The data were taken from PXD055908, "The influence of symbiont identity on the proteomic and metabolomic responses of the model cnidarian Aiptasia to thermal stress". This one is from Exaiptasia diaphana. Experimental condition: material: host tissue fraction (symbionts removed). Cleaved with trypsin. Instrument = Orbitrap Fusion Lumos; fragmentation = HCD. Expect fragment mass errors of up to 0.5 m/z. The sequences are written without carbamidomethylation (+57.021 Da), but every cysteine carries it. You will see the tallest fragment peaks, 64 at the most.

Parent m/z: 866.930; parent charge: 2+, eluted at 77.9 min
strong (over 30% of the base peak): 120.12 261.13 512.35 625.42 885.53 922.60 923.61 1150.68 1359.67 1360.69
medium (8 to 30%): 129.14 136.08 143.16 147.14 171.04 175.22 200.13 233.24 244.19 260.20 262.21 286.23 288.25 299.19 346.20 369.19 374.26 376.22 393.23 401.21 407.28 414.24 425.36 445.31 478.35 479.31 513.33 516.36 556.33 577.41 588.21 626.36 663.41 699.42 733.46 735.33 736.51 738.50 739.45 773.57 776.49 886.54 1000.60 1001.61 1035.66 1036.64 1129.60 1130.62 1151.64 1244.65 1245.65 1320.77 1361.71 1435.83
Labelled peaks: y1 +R at 175.22 | y2 +I at 288.25 | y3 +H at 425.36 | y4 +S at 512.35 | y5 +I at 625.42 | y6 +L at 738.50 | y7 +F at 885.53 | y8 +D at 1000.60 | y9 +E at 1129.60 | y10 +D at 1244.65 | y11 +D at 1359.67 | b2 +(ac)-AF at 261.13 | b3 +L at 374.26 | b6 +DDE at 733.46 | y3-H2O at 407.28 | a2 at 233.24 | a3 at 346.20 | imm. F at 120.12 | y4 isotope at 513.33 | y5 isotope at 626.36 | y6 isotope at 739.45 | y7 isotope at 886.54 | y8 isotope at 1001.61 | y9 isotope at 1130.62 | y10 isotope at 1245.65 | y11 isotope at 1360.69
First choice: (ac)-AFLDDEDFLISHIR (near certain, 99%)
Chemical formula: C79H117N19O25; Theoretical neutral mass: 1731.8468 Da; Intensity explained: 49%; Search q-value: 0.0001; Species: Exaiptasia diaphana; Order not fixed by the main ion series: A1-F2